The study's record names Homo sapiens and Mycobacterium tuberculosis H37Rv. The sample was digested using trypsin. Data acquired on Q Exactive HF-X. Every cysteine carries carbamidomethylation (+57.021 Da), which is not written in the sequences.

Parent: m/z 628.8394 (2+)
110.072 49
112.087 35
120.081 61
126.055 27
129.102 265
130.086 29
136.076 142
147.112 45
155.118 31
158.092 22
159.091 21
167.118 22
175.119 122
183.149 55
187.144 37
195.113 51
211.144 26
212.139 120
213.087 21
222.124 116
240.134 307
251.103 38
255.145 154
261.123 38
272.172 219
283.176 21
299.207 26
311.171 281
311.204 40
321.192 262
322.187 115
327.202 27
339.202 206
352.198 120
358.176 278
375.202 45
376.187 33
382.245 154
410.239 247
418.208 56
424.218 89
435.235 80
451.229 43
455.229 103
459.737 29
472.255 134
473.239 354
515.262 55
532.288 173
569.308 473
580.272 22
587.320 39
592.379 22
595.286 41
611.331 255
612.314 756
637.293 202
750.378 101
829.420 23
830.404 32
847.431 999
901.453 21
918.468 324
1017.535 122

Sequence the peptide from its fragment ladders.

Precursor m/z 628.8394, charge 2+, neutral mass 1255.664 Da.

Reading the y ions from the C-terminus, with water plus a proton (19.018) as the start:
y1 175.119: +156.101 = R
y2 322.187: +147.068 = F
y3 451.229: +129.042 = E
y4 580.272: +129.043 = E
y5 637.293: +57.021 = G
y6 750.378: +113.085 = L/I
y7 847.431: +97.053 = P
y8 918.468: +71.037 = A
y9 1017.535: +99.067 = V
What remains between the final y ion and the whole peptide (MH+)? 239.14 = an unassigned stretch

b series, N-terminal end first, starting from the mass of a proton (1.007):
b? 240.134: +239.127 = an unassigned stretch
b? 339.202: +99.068 = V
b? 410.239: +71.037 = A

These singly charged ions give only part of the sequence: <239.127>VAPLGEEFR. Any L could be I.

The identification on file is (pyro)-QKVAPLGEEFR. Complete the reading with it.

239.127: (pyro)-QK, 239.127 by calculation
Total: 1255.656 Da calculated, 1255.664 Da from the precursor.

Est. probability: 90%
Fragment annotation:
112.087	imm. R-NH3
120.081	imm. F
158.092	y1-NH3
175.119	y1
183.149	int(PL-CO)
211.144	int(PL)
212.139	a2
222.124	b2-H2O
240.134	b2
299.207	int(KVA)
311.204	a3
321.192	b3-H2O
322.187	y2
339.202	b3
382.245	a4
410.239	b4
424.218	y7++
451.229	y3
459.737	y8++
580.272	y4
637.293	y5
750.378	y6
829.420	y7-H2O
830.404	y7-NH3
847.431	y7
918.468	y8
1017.535	y9